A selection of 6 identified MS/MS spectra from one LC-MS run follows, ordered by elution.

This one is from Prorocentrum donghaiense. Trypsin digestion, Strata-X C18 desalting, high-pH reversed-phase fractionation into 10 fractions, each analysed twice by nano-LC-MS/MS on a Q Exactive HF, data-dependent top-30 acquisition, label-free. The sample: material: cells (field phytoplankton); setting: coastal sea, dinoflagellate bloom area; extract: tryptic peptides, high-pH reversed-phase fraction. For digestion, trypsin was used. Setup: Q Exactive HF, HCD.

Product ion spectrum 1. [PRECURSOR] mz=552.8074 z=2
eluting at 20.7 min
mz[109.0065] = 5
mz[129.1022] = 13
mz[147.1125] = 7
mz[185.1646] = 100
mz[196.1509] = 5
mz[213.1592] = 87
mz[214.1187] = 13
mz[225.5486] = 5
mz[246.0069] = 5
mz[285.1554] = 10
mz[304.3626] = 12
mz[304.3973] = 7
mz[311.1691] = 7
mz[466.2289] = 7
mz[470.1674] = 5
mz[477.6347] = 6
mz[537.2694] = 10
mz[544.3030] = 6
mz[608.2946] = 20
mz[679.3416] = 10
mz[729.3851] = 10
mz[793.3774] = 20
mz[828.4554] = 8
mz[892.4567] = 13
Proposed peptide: LVVNAAAAM[Oxidation]TK [99%]
What each peak is:
mz[109.0065] = 5 ?
mz[129.1022] = 13 y1-H2O
mz[147.1125] = 7 y1
mz[185.1646] = 100 a2
mz[196.1509] = 5 ?
mz[213.1592] = 87 b2
mz[214.1187] = 13 VN internal
mz[225.5486] = 5 ?
mz[246.0069] = 5 ?
mz[285.1554] = 10 VNA internal
mz[304.3626] = 12 ?
mz[304.3973] = 7 ?
mz[311.1691] = 7 ?
mz[466.2289] = 7 y4
mz[470.1674] = 5 ?
mz[477.6347] = 6 ?
mz[537.2694] = 10 y5
mz[544.3030] = 6 ?
mz[608.2946] = 20 ?
mz[679.3416] = 10 y7
mz[729.3851] = 10 y8-CH4SO
mz[793.3774] = 20 y8
mz[828.4554] = 8 y9-CH4SO
mz[892.4567] = 13 y9

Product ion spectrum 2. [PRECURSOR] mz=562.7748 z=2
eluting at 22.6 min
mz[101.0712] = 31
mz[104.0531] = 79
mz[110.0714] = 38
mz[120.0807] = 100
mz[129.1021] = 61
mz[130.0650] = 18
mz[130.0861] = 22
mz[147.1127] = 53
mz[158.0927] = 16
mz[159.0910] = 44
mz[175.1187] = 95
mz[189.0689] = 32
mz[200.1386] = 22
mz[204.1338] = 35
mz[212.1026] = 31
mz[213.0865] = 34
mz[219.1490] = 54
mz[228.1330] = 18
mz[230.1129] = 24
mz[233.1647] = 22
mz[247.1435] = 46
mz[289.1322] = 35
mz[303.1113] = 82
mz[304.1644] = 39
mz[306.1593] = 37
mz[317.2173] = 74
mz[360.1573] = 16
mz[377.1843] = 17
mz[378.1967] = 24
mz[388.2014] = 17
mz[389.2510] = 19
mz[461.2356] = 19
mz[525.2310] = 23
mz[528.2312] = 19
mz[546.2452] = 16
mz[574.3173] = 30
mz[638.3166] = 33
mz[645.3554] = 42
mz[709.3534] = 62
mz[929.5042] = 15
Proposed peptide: MGNLAIM[Oxidation]GSSK [99%]
What each peak is:
mz[101.0712] = 31 ?
mz[104.0531] = 79 immonium M
mz[110.0714] = 38 ?
mz[120.0807] = 100 ?
mz[129.1021] = 61 y1-H2O
mz[130.0650] = 18 ?
mz[130.0861] = 22 y1-NH3
mz[147.1127] = 53 y1
mz[158.0927] = 16 ?
mz[159.0910] = 44 ?
mz[175.1187] = 95 ?
mz[189.0689] = 32 b2
mz[200.1386] = 22 ?
mz[204.1338] = 35 ?
mz[212.1026] = 31 ?
mz[213.0865] = 34 ?
mz[219.1490] = 54 ?
mz[228.1330] = 18 ?
mz[230.1129] = 24 ?
mz[233.1647] = 22 ?
mz[247.1435] = 46 ?
mz[289.1322] = 35 ?
mz[303.1113] = 82 b3
mz[304.1644] = 39 ?
mz[306.1593] = 37 ?
mz[317.2173] = 74 ?
mz[360.1573] = 16 ?
mz[377.1843] = 17 ?
mz[378.1967] = 24 y4
mz[388.2014] = 17 ?
mz[389.2510] = 19 ?
mz[461.2356] = 19 y5-CH4SO
mz[525.2310] = 23 y5
mz[528.2312] = 19 ?
mz[546.2452] = 16 ?
mz[574.3173] = 30 y6-CH4SO
mz[638.3166] = 33 y6
mz[645.3554] = 42 y7-CH4SO
mz[709.3534] = 62 y7
mz[929.5042] = 15 y10-CH4SO

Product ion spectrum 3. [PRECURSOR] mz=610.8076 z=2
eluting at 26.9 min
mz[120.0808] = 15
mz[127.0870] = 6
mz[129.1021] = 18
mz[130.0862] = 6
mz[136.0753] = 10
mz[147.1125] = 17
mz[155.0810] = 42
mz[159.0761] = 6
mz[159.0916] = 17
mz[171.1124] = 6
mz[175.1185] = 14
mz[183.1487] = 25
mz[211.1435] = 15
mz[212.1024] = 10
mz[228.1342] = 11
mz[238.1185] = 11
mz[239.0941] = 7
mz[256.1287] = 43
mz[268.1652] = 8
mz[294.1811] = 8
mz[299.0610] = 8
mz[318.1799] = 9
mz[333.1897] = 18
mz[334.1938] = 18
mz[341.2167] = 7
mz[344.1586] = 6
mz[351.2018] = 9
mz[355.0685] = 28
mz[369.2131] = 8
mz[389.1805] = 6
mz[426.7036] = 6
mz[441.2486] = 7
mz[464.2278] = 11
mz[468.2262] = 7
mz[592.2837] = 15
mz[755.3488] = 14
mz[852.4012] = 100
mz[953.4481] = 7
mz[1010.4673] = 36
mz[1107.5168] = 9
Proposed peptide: LPGTPYQMSAR [99%]
What each peak is:
mz[120.0808] = 15 ?
mz[127.0870] = 6 PG-CO internal
mz[129.1021] = 18 ?
mz[130.0862] = 6 ?
mz[136.0753] = 10 immonium Y
mz[147.1125] = 17 ?
mz[155.0810] = 42 PG internal
mz[159.0761] = 6 GT internal
mz[159.0916] = 17 ?
mz[171.1124] = 6 ?
mz[175.1185] = 14 y1
mz[183.1487] = 25 a2
mz[211.1435] = 15 b2
mz[212.1024] = 10 ?
mz[228.1342] = 11 ?
mz[238.1185] = 11 PGT-H2O internal
mz[239.0941] = 7 ?
mz[256.1287] = 43 PGT internal
mz[268.1652] = 8 b3
mz[294.1811] = 8 ?
mz[299.0610] = 8 ?
mz[318.1799] = 9 ?
mz[333.1897] = 18 y3
mz[334.1938] = 18 ?
mz[341.2167] = 7 a4
mz[344.1586] = 6 ?
mz[351.2018] = 9 b4-H2O
mz[355.0685] = 28 ?
mz[369.2131] = 8 b4
mz[389.1805] = 6 PYQ internal
mz[426.7036] = 6 y7++
mz[441.2486] = 7 ?
mz[464.2278] = 11 y4
mz[468.2262] = 7 y8-H2O++
mz[592.2837] = 15 y5
mz[755.3488] = 14 y6
mz[852.4012] = 100 y7
mz[953.4481] = 7 y8
mz[1010.4673] = 36 y9
mz[1107.5168] = 9 y10

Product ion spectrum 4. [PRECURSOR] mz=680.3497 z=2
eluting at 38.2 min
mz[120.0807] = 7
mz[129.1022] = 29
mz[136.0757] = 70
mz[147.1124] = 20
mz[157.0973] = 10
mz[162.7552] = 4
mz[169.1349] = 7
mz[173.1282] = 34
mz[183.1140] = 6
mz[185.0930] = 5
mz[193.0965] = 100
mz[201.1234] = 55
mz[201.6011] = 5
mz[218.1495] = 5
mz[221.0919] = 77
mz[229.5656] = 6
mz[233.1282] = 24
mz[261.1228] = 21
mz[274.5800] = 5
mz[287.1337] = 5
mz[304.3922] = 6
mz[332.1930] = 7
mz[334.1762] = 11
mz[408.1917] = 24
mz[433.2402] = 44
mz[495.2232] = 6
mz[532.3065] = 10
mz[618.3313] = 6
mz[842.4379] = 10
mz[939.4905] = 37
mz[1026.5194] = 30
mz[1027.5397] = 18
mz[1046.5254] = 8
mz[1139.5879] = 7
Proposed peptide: GYISPYFVTNAK [99%]
What each peak is:
mz[120.0807] = 7 immonium F
mz[129.1022] = 29 y1-H2O
mz[136.0757] = 70 immonium Y
mz[147.1124] = 20 y1
mz[157.0973] = 10 SP-CO internal
mz[162.7552] = 4 ?
mz[169.1349] = 7 ?
mz[173.1282] = 34 ?
mz[183.1140] = 6 ?
mz[185.0930] = 5 SP internal
mz[193.0965] = 100 a2
mz[201.1234] = 55 y2-NH3
mz[201.6011] = 5 ?
mz[218.1495] = 5 y2
mz[221.0919] = 77 b2
mz[229.5656] = 6 ?
mz[233.1282] = 24 PY-CO internal
mz[261.1228] = 21 PY internal
mz[274.5800] = 5 ?
mz[287.1337] = 5 TNA internal
mz[304.3922] = 6 ?
mz[332.1930] = 7 y3
mz[334.1762] = 11 b3
mz[408.1917] = 24 PYF internal
mz[433.2402] = 44 y4
mz[495.2232] = 6 SPYF internal
mz[532.3065] = 10 y5
mz[618.3313] = 6 ?
mz[842.4379] = 10 y7
mz[939.4905] = 37 y8
mz[1026.5194] = 30 y9
mz[1027.5397] = 18 ?
mz[1046.5254] = 8 ?
mz[1139.5879] = 7 ?

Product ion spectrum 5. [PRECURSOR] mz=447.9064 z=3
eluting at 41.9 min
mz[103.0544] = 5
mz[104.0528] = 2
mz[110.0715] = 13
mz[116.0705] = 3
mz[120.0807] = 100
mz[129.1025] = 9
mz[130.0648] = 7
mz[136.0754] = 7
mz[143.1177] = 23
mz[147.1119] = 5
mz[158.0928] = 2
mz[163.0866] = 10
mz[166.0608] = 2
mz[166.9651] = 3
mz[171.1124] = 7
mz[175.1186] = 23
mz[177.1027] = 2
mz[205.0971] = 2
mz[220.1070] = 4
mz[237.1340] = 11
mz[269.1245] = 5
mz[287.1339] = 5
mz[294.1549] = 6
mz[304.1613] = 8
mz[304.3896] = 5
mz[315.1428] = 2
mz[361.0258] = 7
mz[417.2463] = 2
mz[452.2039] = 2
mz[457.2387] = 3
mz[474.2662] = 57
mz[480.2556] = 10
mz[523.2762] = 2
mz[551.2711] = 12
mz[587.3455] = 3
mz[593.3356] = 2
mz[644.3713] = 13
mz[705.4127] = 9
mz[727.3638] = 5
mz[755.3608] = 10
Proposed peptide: VHGWAFGIGLER [99%]
What each peak is:
mz[103.0544] = 5 ?
mz[104.0528] = 2 ?
mz[110.0715] = 13 immonium H
mz[116.0705] = 3 ?
mz[120.0807] = 100 immonium F
mz[129.1025] = 9 ?
mz[130.0648] = 7 ?
mz[136.0754] = 7 ?
mz[143.1177] = 23 GI-CO internal
mz[147.1119] = 5 ?
mz[158.0928] = 2 y1-NH3
mz[163.0866] = 10 ?
mz[166.0608] = 2 ?
mz[166.9651] = 3 ?
mz[171.1124] = 7 GI internal
mz[175.1186] = 23 y1
mz[177.1027] = 2 FG-CO internal
mz[205.0971] = 2 FG internal
mz[220.1070] = 4 ?
mz[237.1340] = 11 b2
mz[269.1245] = 5 ?
mz[287.1339] = 5 y2-NH3
mz[294.1549] = 6 b3
mz[304.1613] = 8 y2
mz[304.3896] = 5 ?
mz[315.1428] = 2 GWA internal
mz[361.0258] = 7 ?
mz[417.2463] = 2 y3
mz[452.2039] = 2 HGWA internal
mz[457.2387] = 3 y4-NH3
mz[474.2662] = 57 y4
mz[480.2556] = 10 ?
mz[523.2762] = 2 a5
mz[551.2711] = 12 b5
mz[587.3455] = 3 y5
mz[593.3356] = 2 ?
mz[644.3713] = 13 y6
mz[705.4127] = 9 ?
mz[727.3638] = 5 a7
mz[755.3608] = 10 b7

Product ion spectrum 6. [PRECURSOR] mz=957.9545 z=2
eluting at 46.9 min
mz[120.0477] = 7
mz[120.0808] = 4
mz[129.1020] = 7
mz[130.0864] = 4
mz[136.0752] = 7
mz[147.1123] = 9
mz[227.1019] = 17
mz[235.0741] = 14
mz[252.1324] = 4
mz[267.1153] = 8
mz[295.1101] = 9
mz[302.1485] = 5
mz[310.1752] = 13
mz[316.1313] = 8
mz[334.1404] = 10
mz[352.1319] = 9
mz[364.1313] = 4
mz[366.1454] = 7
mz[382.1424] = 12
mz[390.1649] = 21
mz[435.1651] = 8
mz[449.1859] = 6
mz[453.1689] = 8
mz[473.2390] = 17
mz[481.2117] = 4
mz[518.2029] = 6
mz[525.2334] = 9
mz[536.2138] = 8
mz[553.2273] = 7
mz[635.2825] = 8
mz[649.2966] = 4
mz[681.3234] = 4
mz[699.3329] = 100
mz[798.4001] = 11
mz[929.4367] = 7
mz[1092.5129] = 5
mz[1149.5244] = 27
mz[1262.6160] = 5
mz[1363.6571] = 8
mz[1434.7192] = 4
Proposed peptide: VSM[Oxidation]FATIGYMVPEYYK [99%]
What each peak is:
mz[120.0477] = 7 ?
mz[120.0808] = 4 immonium F
mz[129.1020] = 7 y1-H2O
mz[130.0864] = 4 y1-NH3
mz[136.0752] = 7 immonium Y
mz[147.1123] = 9 y1
mz[227.1019] = 17 PE internal
mz[235.0741] = 14 SM[Oxidation] internal
mz[252.1324] = 4 ?
mz[267.1153] = 8 M[Oxidation]F-CO internal
mz[295.1101] = 9 M[Oxidation]F internal
mz[302.1485] = 5 ?
mz[310.1752] = 13 y2
mz[316.1313] = 8 b3-H2O
mz[334.1404] = 10 b3
mz[352.1319] = 9 GYM internal
mz[364.1313] = 4 SM[Oxidation]F-H2O internal
mz[366.1454] = 7 M[Oxidation]FA internal
mz[382.1424] = 12 SM[Oxidation]F internal
mz[390.1649] = 21 PEY internal
mz[435.1651] = 8 ?
mz[449.1859] = 6 ?
mz[453.1689] = 8 ?
mz[473.2390] = 17 y3
mz[481.2117] = 4 b4
mz[518.2029] = 6 ?
mz[525.2334] = 9 ?
mz[536.2138] = 8 ?
mz[553.2273] = 7 PEYY internal
mz[635.2825] = 8 b6-H2O
mz[649.2966] = 4 ?
mz[681.3234] = 4 y5-H2O
mz[699.3329] = 100 y5
mz[798.4001] = 11 y6
mz[929.4367] = 7 y7
mz[1092.5129] = 5 y8
mz[1149.5244] = 27 y9
mz[1262.6160] = 5 y10
mz[1363.6571] = 8 y11
mz[1434.7192] = 4 ?